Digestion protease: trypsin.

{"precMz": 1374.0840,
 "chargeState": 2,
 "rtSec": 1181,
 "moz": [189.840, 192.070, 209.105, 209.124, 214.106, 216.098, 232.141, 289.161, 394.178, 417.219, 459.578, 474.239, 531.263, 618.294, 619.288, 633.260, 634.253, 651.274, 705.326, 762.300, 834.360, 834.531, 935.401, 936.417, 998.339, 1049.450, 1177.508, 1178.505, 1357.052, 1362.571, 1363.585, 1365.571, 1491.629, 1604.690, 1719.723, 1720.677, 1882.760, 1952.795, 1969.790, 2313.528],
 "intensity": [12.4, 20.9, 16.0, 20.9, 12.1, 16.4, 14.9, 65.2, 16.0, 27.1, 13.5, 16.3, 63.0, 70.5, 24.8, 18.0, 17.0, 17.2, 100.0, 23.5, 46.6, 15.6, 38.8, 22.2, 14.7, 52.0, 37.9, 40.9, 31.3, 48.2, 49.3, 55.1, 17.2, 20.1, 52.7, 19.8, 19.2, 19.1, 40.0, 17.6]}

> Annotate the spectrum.
mz,ion
705.326,y8
618.294,y7
289.161,y3
531.263,y6
1365.571,parent-NH3^2
1049.450,y11
834.360,y9
1178.505,y12 M+1
935.401,y10
1177.508,y12
417.219,y4
762.300,b7-NH3
1604.690,y16
633.260,b6-H2O
651.274,b6
634.253,b6-NH3
216.098,b2
474.239,y5
232.141,y2

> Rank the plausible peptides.
1) QSSYGQQSYNNQGQQNTESSGGQGGR, 0.99

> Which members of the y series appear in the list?
y2, y3, y4, y5, y6, y7, y8, y9, y10, y11, y12 and y16.

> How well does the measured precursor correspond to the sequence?
m/z (calc) = 1374.0855; error = -1.1 ppm.

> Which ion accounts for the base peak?
m/z 705.326 is labelled y8, which refers to the last 8 residues (SSGGQGGR), charge 1+.

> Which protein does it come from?
TAF15 RNA polymerase II, TATA box binding protein (TBP)-associated factor (Taf15, Q8BQ46), residues 75 to 100; the same sequence is also encoded elsewhere (other genes: 1).